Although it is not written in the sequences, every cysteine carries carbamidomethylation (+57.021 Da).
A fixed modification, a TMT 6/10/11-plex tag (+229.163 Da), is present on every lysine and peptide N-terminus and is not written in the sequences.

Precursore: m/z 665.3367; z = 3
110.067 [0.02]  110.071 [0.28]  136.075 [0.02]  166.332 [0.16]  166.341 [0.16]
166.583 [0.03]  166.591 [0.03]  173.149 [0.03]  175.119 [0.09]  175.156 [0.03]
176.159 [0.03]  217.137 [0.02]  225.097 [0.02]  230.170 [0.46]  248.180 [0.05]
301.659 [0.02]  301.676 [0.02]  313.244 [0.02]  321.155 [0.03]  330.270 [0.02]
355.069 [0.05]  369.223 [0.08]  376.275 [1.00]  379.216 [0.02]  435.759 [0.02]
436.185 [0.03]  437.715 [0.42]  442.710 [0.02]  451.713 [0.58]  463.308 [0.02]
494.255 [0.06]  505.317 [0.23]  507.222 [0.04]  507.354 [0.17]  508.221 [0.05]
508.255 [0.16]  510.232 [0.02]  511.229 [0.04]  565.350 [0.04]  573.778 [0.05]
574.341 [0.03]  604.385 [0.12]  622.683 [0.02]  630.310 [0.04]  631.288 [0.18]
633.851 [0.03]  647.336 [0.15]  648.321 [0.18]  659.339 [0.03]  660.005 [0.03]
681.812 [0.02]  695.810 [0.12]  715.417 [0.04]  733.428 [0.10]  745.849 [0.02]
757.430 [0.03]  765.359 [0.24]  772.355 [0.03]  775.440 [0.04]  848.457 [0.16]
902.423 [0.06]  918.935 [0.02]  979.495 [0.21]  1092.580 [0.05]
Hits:
- EYQDHLMDEVEK [very strong, 99%]
Mods: only the fixed ones | Calculated mass: 1992.9868 Da | Explained intensity: 62% | Cleavages seen: 8 of 11 | Protein match: Response regulator (DQK91_14390, A0A6P1ZDE0) | Organism: Oceanidesulfovibrio marinus | Residues the ladder does not order: E1-D4
Assignments: Imm-H (110.07), Imm-Y (136.08), cleaved tag (230.17), y1 (376.28), b5-H2O++ (442.71), b5++ (451.71), y2 (505.32), b6++ (508.26), b7++ (573.78), y3 (604.39), b8++ (631.29), b9++ (695.81), y4-H2O (715.42), y4 (733.43), b4 (765.36), y5 (848.46), b5 (902.42), y6 (979.50), y7 (1092.58)

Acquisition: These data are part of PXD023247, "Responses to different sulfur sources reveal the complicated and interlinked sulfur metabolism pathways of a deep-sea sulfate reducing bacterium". Organism: Oceanidesulfovibrio marinus. Sample conditions: run type: fraction series; strain: CS1; material: cells. Digestion enzyme: trypsin. The measurements used Q Exactive Plus as the mass spectrometer and HCD for fragmentation.